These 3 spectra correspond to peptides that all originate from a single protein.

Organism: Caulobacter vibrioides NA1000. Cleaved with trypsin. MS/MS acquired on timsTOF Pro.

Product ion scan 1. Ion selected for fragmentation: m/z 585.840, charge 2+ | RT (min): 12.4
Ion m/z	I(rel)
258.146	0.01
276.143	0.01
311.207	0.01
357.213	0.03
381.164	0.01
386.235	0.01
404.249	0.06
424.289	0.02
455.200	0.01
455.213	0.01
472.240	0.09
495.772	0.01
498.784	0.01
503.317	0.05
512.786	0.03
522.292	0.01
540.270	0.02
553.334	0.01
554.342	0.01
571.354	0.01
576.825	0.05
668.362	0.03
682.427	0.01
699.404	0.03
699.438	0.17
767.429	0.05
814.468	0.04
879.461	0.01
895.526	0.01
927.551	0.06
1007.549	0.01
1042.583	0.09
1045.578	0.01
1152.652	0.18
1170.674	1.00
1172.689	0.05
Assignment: KDIDPVVKEK
Match confidence: near certain
Next best: none in contention
Annotation: 404.249: y3 | 503.317: y4 | 699.438: y6 | 814.468: y7 | 927.551: y8 | 1042.583: y9 | 357.213: b3 | 472.240: b4 | 668.362: b6 | 767.429: b7 | 895.526: b8 | 512.786: b9(2+) | 258.146: y2-H2O | 386.235: y3-H2O | 455.213: b4-NH3 | 276.143: b5-H2O(2+) | 1007.549: b9-NH3 | 1170.674: parent | 424.289: internal-PVVK | 553.334: internal-PVVKE

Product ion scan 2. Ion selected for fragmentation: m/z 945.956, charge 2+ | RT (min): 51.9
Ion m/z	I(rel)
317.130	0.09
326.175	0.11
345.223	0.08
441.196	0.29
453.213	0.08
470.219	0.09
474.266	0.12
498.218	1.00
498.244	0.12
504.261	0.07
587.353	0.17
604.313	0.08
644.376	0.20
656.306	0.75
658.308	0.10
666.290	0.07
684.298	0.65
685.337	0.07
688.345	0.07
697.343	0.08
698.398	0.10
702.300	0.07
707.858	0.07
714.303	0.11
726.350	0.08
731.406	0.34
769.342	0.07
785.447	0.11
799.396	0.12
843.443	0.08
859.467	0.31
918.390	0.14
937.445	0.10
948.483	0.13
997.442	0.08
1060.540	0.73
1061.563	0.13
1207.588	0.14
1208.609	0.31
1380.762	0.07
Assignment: (pyro)-QTDLGWFSNQSGLEAVR
Match confidence: near certain
Next best: none in contention
Annotation: 345.223: y3 | 474.266: y4 | 587.353: y5 | 644.376: y6 | 731.406: y7 | 859.467: y8 | 1060.540: y10 | 1207.588: y11 | 604.313: y11(2+) | 697.343: y12(2+) | 441.196: b4 | 498.218: b5 | 684.298: b6 | 918.390: b8 | 688.345: y12-H2O(2+) | 666.290: b6-H2O | 656.306: a6 | 937.445: parent-NH3(2+) | 504.261: internal-LGWF

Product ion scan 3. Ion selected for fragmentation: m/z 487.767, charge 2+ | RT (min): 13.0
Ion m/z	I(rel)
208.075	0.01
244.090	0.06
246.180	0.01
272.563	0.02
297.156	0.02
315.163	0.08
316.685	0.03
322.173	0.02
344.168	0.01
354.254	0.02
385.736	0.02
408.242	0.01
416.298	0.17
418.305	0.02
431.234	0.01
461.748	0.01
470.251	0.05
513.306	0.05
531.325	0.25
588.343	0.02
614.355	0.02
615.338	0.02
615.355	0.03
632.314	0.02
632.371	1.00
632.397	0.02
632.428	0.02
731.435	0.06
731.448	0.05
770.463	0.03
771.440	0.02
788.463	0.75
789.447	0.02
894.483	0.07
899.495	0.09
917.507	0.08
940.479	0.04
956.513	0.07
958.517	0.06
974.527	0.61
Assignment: GEGVTDKIR
Match confidence: near certain
Next best: none in contention
Annotation: 416.298: y3 | 531.325: y4 | 632.371: y5 | 316.685: y5(2+) | 731.435: y6 | 788.463: y7 | 917.507: y8 | 244.090: b3 | 344.168: b7(2+) | 513.306: y4-H2O | 614.355: y5-H2O | 615.338: y5-NH3 | 770.463: y7-H2O | 771.440: y7-NH3 | 385.736: y7-H2O(2+) | 899.495: y8-H2O | 974.527: parent

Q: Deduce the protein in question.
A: Phosphonates-binding protein (CCNA_00367, A0A0H3C4D8).

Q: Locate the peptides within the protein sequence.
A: QTDLGWFSNQSGLEAVR (86-102), GEGVTDKIR (215-223), KDIDPVVKEK (240-249).

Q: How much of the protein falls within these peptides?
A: 11% of the protein: 36 of 341 residues.